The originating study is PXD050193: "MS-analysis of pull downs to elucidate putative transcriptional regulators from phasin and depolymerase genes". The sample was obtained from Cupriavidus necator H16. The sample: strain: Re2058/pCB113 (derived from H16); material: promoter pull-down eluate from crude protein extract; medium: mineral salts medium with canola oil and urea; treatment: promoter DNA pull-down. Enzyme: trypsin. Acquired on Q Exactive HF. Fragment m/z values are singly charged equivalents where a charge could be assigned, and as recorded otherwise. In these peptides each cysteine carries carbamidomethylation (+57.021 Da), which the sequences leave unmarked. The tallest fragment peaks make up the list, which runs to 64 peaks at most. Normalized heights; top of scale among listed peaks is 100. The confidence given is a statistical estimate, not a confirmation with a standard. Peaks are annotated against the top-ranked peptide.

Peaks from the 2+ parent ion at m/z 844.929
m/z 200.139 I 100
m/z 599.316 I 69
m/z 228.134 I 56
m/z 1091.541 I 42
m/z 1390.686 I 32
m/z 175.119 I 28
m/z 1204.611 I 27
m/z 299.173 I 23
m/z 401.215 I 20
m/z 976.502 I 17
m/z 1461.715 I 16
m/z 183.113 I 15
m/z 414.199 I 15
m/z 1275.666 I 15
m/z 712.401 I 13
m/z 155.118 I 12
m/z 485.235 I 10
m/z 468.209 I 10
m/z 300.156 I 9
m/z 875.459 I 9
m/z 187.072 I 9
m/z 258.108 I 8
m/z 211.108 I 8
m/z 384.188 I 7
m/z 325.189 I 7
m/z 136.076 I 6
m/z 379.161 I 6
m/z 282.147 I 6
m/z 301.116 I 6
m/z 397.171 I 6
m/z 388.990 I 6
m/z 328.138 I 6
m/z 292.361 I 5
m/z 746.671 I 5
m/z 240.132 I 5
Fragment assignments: [(175.119, "y1"), (401.215, "y3"), (599.316, "y5"), (712.401, "y6"), (875.459, "y7"), (976.502, "y8"), (1091.541, "y9"), (1204.611, "y10"), (1275.666, "y11"), (1390.686, "y12"), (1461.715, "y13"), (228.134, "b2"), (299.173, "b3"), (414.199, "b4"), (485.235, "b5"), (384.188, "y3-NH3"), (211.108, "b2-NH3"), (282.147, "b3-NH3"), (397.171, "b4-NH3"), (468.209, "b5-NH3"), (200.139, "a2"), (187.072, "int. AD"), (258.108, "int. ADA"), (300.156, "int. LAD"), (136.076, "immonium Y")]
First choice: NLADALDTYIPTPER - very high, 99%
PTMs: none
Formula: C74H117N19O26
Theoretical neutral mass: 1687.8417 Da
Intensity explained: 89%
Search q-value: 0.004
Protein: Elongation factor Tu (tuf1, Q0K5Z9)
Location: 193-207
Taxon: Cupriavidus necator